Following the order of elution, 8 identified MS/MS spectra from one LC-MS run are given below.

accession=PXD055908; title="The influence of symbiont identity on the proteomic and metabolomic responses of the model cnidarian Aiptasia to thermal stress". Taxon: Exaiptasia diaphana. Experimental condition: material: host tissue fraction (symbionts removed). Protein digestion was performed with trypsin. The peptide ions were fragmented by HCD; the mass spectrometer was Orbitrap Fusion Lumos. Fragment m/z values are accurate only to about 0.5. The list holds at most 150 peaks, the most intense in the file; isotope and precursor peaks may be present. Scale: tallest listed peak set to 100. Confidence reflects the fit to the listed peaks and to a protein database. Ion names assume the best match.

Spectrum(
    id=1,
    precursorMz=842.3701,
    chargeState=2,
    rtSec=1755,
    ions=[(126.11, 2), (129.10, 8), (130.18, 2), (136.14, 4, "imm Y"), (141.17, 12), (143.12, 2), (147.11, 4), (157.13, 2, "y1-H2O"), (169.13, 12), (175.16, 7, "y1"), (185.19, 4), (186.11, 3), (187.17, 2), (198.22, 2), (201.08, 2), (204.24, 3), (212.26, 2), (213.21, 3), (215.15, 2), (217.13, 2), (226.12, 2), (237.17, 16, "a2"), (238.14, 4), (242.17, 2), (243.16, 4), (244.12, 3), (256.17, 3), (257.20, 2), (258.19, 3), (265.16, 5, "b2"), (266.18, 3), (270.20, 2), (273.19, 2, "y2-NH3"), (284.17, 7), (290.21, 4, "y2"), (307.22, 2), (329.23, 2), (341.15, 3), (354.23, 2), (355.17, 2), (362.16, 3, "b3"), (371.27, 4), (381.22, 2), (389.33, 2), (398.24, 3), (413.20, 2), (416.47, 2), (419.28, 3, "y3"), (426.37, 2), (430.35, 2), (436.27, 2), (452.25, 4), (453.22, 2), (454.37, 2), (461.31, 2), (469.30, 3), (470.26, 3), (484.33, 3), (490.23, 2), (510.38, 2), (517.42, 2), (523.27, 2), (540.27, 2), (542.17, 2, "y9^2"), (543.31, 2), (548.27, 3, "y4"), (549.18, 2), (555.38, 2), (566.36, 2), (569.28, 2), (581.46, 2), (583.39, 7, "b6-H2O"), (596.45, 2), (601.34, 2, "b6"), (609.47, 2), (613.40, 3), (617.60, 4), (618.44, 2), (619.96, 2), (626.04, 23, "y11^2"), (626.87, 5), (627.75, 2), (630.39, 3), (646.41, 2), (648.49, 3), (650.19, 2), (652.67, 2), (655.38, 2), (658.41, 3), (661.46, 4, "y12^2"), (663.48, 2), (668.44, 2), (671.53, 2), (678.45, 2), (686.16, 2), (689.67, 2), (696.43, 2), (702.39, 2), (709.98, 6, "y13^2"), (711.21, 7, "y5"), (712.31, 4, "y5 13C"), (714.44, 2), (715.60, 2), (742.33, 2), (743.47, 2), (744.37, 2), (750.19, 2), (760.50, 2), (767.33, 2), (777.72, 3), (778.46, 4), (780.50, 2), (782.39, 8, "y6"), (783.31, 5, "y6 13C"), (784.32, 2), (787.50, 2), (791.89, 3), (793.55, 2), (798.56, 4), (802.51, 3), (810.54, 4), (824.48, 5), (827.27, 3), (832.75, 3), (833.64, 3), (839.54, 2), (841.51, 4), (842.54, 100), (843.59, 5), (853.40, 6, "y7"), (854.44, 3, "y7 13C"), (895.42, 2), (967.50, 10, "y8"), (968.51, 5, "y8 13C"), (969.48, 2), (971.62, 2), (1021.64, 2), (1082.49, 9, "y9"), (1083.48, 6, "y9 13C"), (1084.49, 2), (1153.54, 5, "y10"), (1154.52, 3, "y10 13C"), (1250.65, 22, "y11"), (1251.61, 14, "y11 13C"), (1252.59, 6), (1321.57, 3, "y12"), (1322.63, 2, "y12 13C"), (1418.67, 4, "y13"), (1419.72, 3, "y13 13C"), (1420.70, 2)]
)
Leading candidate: TYPAPADNAAYEEDR with an M+1 precursor, probability 99%
Cleavages seen: 13 of 14 | Protein's organism: Exaiptasia diaphana | Stretches of unproven order: T1-Y2

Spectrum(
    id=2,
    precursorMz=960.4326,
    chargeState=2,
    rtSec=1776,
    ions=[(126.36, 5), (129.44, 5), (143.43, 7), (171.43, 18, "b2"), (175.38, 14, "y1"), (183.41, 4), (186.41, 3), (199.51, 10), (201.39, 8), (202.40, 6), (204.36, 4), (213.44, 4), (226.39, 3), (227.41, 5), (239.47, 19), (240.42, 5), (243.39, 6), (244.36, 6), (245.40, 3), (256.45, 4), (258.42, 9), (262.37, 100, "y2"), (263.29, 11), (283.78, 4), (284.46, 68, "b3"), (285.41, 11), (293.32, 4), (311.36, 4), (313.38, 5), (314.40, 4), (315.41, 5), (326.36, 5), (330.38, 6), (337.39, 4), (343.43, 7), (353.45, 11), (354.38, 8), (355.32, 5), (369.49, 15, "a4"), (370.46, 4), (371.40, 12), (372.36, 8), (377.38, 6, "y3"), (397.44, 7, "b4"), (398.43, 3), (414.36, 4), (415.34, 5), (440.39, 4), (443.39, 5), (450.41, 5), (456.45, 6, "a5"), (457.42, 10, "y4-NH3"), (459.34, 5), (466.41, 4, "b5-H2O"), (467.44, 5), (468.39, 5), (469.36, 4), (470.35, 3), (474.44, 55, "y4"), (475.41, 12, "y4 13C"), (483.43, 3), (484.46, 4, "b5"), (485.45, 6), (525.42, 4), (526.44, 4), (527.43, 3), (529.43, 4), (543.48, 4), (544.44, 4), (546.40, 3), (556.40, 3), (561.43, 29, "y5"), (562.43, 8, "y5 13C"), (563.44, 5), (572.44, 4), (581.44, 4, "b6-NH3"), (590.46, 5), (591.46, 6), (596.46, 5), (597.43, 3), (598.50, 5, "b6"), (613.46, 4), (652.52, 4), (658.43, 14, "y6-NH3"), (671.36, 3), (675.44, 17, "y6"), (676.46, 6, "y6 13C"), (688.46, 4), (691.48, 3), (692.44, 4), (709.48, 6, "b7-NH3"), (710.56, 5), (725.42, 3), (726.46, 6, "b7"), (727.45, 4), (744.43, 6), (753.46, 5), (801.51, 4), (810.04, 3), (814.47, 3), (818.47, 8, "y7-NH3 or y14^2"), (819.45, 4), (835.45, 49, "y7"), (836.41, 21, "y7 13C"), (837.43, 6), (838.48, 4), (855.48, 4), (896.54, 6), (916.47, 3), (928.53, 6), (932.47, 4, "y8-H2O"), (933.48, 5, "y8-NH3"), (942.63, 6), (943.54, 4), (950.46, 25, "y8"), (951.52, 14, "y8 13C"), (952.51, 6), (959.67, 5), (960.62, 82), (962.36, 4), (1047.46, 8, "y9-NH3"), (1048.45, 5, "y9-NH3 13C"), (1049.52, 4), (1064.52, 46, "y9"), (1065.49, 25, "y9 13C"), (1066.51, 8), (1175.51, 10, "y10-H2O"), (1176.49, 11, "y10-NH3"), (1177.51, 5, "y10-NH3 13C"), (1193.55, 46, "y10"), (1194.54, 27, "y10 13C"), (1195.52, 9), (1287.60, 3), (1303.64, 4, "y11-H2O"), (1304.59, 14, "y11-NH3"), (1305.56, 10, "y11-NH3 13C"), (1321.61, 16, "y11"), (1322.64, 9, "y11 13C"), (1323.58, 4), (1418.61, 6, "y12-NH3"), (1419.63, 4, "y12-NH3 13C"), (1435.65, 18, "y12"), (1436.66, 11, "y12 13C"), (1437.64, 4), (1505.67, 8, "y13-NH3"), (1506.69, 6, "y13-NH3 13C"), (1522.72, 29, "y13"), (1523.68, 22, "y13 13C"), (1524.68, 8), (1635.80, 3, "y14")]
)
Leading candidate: IGIISNQENDC[Carbamidomethyl]NSPDSR with an M+1 precursor, probability 99%
Cleavages seen: 15 of 16 | Protein's organism: Exaiptasia diaphana | Stretches of unproven order: I1-G2

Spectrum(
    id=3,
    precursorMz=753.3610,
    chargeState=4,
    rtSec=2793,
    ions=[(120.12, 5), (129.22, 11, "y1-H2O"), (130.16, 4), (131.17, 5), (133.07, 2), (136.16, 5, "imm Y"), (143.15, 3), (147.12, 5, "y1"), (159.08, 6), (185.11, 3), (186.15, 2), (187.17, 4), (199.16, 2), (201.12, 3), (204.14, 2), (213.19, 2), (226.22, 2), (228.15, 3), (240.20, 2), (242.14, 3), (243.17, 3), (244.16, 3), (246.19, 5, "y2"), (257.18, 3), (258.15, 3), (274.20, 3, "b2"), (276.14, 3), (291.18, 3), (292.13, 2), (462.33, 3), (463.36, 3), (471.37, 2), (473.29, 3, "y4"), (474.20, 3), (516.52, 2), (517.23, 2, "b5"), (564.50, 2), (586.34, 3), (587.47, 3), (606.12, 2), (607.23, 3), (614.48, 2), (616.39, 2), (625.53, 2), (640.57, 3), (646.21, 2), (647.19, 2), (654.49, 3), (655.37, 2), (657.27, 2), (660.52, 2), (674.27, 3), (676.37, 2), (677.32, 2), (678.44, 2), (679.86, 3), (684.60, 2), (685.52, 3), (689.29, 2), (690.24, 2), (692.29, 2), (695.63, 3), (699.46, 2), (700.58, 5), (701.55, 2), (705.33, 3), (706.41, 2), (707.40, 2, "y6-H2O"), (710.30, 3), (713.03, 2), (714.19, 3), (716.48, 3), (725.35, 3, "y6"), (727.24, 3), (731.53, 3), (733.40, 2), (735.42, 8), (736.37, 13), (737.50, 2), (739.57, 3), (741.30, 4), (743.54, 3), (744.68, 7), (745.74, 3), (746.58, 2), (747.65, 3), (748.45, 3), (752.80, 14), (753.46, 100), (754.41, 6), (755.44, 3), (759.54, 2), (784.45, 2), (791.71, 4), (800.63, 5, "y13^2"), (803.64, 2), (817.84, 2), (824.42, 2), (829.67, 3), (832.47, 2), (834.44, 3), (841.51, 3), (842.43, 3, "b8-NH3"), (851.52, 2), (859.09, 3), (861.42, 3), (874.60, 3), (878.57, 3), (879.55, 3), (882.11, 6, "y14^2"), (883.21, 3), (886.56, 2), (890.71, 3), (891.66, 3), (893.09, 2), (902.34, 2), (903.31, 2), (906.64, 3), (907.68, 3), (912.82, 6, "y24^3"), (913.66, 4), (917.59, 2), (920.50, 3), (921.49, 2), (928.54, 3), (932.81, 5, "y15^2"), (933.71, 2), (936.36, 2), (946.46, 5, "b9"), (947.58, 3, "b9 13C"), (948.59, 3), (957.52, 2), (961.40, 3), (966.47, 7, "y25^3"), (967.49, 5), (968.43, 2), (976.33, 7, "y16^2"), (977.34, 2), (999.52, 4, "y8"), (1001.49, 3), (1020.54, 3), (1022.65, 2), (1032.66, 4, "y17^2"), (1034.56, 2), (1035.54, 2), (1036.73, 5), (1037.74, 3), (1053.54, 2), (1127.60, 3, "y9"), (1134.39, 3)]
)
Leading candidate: LC[Carbamidomethyl]GGEKVDSISTYETELKNC[Carbamidomethyl]HDNLVK with an M+1 precursor, probability 95%
Cleavages seen: 14 of 25 | Protein's organism: Exaiptasia diaphana | Stretches of unproven order: G3-E5, K6-S9, E14-L17, N19-C20, H21-D22, N23-L24

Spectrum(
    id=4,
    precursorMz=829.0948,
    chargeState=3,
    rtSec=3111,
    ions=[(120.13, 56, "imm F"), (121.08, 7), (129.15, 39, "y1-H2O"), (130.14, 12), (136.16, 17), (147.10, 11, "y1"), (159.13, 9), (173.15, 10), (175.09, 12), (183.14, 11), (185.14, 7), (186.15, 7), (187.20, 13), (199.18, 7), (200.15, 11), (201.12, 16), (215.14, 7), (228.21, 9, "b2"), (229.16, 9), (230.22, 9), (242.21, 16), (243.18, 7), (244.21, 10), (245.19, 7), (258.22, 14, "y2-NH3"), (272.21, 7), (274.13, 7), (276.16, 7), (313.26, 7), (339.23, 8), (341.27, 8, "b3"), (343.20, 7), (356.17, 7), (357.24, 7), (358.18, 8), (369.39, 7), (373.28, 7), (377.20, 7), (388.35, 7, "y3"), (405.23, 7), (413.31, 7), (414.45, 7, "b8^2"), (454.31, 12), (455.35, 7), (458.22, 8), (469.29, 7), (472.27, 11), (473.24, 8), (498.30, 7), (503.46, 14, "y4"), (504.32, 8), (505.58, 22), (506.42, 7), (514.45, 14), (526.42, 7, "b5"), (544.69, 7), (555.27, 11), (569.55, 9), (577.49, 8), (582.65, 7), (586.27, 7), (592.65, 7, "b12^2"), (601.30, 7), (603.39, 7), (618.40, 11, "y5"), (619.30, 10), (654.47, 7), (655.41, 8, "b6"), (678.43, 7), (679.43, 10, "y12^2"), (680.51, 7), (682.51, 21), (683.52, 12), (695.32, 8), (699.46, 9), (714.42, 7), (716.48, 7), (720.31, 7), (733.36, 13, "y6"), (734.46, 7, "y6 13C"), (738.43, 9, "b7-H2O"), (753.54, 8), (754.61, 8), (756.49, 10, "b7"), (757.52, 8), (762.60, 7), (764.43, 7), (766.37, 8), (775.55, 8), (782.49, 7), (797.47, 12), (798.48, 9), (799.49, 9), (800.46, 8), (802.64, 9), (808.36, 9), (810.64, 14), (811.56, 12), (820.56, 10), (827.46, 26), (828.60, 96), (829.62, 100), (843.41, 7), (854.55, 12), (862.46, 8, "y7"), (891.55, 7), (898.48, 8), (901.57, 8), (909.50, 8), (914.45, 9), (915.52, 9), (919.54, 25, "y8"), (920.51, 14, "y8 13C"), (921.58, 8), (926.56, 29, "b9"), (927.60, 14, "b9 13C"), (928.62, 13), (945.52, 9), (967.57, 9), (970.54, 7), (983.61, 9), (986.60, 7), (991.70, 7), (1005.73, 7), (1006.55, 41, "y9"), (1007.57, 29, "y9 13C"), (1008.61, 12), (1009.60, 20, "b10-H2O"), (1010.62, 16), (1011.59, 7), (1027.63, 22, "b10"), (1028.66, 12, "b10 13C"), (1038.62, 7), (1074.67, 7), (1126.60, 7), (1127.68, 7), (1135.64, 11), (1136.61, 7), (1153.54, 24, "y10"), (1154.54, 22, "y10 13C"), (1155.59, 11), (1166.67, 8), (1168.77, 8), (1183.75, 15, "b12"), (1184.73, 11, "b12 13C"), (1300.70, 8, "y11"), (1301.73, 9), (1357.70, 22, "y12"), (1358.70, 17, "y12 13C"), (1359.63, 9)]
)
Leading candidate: KVINAETAVTVGFFSGEDDDLKK with an M+2 precursor, probability 99%
Cleavages seen: 19 of 22 | Protein's organism: Exaiptasia diaphana | Stretches of unproven order: K1-V2, N4-A5, L21-K22

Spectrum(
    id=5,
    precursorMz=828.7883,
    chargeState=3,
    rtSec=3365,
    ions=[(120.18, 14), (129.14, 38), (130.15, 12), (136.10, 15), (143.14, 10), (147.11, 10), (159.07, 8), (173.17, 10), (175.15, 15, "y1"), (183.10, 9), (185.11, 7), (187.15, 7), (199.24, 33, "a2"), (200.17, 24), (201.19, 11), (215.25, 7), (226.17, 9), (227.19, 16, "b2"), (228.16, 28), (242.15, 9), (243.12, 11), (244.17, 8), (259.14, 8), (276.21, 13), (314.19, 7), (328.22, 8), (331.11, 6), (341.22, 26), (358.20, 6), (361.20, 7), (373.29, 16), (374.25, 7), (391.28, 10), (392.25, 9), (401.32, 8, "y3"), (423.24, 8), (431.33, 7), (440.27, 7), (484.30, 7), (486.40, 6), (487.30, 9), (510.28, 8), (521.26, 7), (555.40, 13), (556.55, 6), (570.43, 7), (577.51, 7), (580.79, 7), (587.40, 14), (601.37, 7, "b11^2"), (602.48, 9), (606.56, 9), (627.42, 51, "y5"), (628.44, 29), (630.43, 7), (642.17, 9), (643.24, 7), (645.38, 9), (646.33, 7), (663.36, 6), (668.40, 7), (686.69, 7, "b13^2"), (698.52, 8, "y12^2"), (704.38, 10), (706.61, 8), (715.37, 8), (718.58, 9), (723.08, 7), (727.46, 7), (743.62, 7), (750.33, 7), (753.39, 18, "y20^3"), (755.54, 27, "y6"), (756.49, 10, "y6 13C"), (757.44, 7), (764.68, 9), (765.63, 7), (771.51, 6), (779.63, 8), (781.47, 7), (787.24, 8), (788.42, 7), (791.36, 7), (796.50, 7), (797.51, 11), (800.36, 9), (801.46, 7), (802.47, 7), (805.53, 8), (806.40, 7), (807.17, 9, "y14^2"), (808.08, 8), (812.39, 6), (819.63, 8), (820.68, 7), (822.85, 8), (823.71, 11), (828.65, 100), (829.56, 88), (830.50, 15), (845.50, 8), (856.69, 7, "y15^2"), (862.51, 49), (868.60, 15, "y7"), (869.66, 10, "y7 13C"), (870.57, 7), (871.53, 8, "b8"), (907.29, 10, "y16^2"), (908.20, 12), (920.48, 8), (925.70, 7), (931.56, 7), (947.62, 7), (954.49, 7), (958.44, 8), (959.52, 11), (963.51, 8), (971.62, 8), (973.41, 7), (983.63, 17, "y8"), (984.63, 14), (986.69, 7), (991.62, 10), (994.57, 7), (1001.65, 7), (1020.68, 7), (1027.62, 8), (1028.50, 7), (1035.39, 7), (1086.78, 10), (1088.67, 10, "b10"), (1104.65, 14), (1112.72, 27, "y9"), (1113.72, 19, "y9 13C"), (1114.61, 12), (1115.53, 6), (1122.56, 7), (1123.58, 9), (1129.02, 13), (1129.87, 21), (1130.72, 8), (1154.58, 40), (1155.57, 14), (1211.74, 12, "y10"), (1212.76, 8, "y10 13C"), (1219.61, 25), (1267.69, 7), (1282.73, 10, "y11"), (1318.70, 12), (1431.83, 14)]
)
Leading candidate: LISDNKTVC[Carbamidomethyl]GLAVEDIKPELLR with an M+1 precursor, probability 98%
Cleavages seen: 14 of 21 | Protein's organism: Exaiptasia diaphana | Stretches of unproven order: S3-K6, C9-G10, P18-E19

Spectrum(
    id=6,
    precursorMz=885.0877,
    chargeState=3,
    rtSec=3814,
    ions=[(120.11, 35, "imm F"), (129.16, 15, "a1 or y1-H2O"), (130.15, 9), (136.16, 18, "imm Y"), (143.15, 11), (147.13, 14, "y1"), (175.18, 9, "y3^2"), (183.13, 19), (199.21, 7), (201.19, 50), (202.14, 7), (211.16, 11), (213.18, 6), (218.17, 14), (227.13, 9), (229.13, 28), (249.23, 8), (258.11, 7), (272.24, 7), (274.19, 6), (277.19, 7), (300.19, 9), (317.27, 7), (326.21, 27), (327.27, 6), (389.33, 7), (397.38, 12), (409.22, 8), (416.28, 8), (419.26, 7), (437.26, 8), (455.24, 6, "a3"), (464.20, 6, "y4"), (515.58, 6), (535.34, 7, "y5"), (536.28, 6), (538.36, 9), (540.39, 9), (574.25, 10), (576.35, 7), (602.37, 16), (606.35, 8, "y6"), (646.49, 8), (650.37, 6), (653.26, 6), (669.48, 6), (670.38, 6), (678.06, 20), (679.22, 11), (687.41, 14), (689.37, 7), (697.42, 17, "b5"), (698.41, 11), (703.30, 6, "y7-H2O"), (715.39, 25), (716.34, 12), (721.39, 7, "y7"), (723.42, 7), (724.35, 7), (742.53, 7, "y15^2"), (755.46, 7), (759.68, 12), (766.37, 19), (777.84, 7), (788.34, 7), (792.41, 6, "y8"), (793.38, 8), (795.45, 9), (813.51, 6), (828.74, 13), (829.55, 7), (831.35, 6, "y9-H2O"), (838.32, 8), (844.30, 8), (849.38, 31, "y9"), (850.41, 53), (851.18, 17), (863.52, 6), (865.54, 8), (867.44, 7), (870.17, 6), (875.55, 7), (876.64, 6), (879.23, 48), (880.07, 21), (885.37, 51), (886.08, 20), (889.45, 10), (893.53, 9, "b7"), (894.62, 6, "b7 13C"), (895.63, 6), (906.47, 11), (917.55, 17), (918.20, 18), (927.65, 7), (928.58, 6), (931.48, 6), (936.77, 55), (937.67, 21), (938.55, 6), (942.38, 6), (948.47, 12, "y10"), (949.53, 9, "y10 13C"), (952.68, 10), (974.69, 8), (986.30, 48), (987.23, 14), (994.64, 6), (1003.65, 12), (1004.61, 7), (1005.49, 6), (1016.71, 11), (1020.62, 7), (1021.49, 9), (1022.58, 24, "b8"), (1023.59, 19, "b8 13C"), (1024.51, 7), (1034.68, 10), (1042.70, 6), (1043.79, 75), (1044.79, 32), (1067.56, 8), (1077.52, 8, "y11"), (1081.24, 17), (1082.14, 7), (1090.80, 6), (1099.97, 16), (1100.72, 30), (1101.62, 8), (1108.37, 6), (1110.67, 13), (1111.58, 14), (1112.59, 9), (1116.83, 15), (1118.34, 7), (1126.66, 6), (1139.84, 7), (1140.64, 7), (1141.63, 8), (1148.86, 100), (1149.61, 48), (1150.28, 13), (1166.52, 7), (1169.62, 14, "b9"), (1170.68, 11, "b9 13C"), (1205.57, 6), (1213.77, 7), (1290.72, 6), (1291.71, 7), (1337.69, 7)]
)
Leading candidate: RYYLTPVEFFSGDEVGADAADTTK with an M+1 precursor, probability 99%
Cleavages seen: 14 of 23 | Protein's organism: Exaiptasia diaphana | Stretches of unproven order: R1-T5, P6-V7, F10-D13

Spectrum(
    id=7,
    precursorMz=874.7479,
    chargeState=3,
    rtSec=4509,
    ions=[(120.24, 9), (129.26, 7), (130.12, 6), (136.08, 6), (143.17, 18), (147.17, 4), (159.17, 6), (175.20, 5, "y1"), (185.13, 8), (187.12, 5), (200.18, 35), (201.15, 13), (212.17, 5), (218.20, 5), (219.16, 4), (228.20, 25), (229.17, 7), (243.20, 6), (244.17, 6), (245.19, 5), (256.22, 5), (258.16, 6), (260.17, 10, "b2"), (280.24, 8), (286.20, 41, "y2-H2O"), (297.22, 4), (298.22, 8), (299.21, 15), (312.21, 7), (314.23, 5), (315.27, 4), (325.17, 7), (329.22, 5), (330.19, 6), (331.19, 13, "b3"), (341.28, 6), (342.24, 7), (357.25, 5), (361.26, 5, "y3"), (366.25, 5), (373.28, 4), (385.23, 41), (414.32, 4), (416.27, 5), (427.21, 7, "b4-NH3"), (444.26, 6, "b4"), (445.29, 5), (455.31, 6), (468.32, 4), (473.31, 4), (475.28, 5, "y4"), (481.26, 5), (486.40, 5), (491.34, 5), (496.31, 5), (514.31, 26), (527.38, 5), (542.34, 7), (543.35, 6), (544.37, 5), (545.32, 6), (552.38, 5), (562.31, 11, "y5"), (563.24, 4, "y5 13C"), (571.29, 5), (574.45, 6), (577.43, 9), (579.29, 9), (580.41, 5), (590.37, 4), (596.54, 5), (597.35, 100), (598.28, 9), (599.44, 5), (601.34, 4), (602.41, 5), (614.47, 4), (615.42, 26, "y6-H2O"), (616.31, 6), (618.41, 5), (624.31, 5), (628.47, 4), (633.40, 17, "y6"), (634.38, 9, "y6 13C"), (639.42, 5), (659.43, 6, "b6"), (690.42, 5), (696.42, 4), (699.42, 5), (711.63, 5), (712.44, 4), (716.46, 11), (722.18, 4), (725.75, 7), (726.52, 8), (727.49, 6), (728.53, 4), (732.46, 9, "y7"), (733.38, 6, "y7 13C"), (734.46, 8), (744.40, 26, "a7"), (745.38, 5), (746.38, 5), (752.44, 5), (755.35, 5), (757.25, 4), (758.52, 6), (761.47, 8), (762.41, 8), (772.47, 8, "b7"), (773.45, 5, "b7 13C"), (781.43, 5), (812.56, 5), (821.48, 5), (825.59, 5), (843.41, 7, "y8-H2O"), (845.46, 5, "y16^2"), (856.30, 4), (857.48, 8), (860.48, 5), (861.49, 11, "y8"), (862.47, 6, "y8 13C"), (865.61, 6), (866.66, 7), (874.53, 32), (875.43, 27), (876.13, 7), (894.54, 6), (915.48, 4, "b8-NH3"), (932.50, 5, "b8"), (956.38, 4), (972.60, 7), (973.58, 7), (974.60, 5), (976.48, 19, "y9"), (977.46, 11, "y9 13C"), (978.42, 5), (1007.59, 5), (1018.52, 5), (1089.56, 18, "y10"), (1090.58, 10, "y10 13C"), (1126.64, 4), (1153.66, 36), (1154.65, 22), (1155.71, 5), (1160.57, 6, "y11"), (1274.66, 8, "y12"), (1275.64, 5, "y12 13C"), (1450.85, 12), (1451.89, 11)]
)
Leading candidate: MQAITNIC[Carbamidomethyl]STVQNALDEVASNGER with an M+1 precursor, probability 99%
Cleavages seen: 17 of 23 | Stretches of unproven order: M1-Q2, T5-N6, S9-Q12, G22-E23

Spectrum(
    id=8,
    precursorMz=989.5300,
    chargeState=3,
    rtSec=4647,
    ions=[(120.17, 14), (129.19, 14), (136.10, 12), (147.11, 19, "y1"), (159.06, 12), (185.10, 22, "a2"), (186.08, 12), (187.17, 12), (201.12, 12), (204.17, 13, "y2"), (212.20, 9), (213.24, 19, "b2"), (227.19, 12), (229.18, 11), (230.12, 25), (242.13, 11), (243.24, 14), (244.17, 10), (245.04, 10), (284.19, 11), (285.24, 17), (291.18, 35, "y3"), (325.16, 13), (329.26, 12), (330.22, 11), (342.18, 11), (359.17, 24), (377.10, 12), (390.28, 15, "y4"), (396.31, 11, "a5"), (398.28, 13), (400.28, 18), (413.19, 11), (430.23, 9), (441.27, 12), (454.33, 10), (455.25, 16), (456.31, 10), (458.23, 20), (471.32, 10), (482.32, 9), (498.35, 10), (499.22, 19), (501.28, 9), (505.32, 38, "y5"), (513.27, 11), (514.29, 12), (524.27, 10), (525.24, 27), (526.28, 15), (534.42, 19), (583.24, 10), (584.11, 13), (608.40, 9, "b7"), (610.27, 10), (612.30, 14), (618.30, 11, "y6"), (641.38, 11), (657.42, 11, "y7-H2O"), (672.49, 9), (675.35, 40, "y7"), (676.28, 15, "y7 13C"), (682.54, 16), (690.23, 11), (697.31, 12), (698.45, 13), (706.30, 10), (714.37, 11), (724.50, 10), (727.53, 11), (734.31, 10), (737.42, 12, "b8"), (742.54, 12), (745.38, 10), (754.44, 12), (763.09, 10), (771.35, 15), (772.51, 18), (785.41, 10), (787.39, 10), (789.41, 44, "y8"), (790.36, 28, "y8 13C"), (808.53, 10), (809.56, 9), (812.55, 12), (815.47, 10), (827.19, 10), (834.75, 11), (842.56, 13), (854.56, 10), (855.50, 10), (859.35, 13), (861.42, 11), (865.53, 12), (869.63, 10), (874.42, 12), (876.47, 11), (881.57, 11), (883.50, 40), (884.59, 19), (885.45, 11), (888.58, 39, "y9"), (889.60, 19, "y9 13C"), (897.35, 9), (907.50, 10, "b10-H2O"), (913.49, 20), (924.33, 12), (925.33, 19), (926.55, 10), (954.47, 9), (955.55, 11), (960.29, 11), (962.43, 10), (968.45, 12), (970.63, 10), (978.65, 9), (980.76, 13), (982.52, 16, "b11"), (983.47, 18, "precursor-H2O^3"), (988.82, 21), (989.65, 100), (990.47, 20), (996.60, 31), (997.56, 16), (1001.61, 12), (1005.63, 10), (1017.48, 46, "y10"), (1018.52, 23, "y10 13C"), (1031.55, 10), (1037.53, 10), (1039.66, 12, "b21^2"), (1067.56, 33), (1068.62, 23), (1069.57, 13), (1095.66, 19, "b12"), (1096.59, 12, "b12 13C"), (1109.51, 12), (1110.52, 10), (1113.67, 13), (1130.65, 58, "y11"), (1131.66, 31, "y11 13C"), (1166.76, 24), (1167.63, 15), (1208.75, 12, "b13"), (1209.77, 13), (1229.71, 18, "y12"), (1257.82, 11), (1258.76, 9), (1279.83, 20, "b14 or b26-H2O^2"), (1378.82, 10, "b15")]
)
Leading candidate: LVPGGLAESTGLLAVNDEVLEVNGIDVSGK with an M+1 precursor, probability 99%
Cleavages seen: 19 of 29 | Protein's organism: Exaiptasia diaphana | Stretches of unproven order: L1-V2, P3-A7, S9-G11, A14-V15, N16-E18